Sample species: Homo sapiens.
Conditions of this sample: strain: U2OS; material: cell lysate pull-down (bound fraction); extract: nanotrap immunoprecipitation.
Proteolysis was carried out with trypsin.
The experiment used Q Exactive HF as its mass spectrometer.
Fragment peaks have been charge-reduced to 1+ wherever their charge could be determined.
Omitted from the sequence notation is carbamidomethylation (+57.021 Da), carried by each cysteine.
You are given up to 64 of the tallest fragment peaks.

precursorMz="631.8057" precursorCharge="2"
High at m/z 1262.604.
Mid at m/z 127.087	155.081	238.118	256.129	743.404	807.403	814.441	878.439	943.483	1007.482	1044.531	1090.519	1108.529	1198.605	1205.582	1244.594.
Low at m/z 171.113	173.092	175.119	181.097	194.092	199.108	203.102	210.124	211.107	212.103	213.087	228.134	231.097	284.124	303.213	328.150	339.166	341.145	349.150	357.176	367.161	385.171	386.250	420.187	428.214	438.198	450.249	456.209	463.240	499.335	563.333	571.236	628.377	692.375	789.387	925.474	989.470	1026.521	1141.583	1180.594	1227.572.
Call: GPTEADELM(+15.99)KR (0.99)
Mods: oxidation on M9
Molecular formula: C51H87N15O20S
Calculated monoisotopic mass: 1261.5973 Da
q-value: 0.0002
Neutral mass: 1261.597 Da
Explained peaks: {"1262.604": "parent+", "878.439": "y7+", "1007.482": "y8+", "807.403": "y6+", "127.087": "a2+", "1108.529": "y9+", "155.081": "b2+", "814.441": "y7-CH4SO+", "256.129": "b3+", "238.118": "b3-H2O+", "1090.519": "y9-H2O+", "943.483": "y8-CH4SO+", "1205.582": "y10+", "1044.531": "y9-CH4SO+", "743.404": "y6-CH4SO+", "692.375": "y5+", "175.119": "y1+", "989.470": "y8-H2O+", "367.161": "b4-H2O+", "563.333": "y4+", "385.171": "b4+", "628.377": "y5-CH4SO+", "438.198": "b5-H2O+", "450.249": "y3+", "1141.583": "y10-CH4SO+", "303.213": "y2+", "228.134": "a3+", "571.236": "b6+", "386.250": "y3-CH4SO+", "357.176": "a4+", "499.335": "y4-CH4SO+", "428.214": "a5+", "199.108": "internal PT", "181.097": "internal PT-H2O", "213.087": "internal TE-H2O", "789.387": "y6-H2O+", "231.097": "internal TE", "456.209": "b5+", "171.113": "internal PT-CO", "328.150": "internal PTE", "203.102": "internal TE-CO"}